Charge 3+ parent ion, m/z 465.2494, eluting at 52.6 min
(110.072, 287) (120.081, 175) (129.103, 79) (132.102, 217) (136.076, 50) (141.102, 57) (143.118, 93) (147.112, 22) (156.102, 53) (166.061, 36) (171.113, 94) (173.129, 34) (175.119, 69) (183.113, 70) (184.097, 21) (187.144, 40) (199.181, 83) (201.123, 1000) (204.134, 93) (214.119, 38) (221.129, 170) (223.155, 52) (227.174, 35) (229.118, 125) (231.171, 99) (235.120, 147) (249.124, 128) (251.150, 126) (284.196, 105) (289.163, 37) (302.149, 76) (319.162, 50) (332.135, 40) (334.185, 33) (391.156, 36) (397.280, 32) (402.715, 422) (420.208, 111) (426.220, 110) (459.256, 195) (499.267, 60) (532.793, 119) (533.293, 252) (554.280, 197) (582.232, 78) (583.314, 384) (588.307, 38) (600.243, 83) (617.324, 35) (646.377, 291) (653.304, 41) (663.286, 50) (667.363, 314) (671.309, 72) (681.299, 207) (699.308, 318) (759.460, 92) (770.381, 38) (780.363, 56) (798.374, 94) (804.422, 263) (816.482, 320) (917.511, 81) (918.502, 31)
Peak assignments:
m/z 175.119: y1
m/z 289.163: y2
m/z 426.220: y3
m/z 554.280: y4
m/z 667.363: y5
m/z 334.185: y5++
m/z 804.422: y6
m/z 402.715: y6++
m/z 917.511: y7
m/z 459.256: y7++
m/z 532.793: y8++
m/z 583.314: y9++
m/z 229.118: b2
m/z 201.123: a2
m/z 221.129: int TF-CO
m/z 223.155: int IH-CO
m/z 249.124: int TF
m/z 251.150: int IH
m/z 499.267: int TFIH
m/z 110.072: imm. H
m/z 120.081: imm. F
Interpretation: N[+0.9840]LTFIHLQHNR (99%)
Monoisotopic mass: 1392.7262 Da; Protein match: Lumican (LUM, P51884); Observed mass: 1392.726 Da

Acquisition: The sample is from Homo sapiens. Ions fragmented via HCD.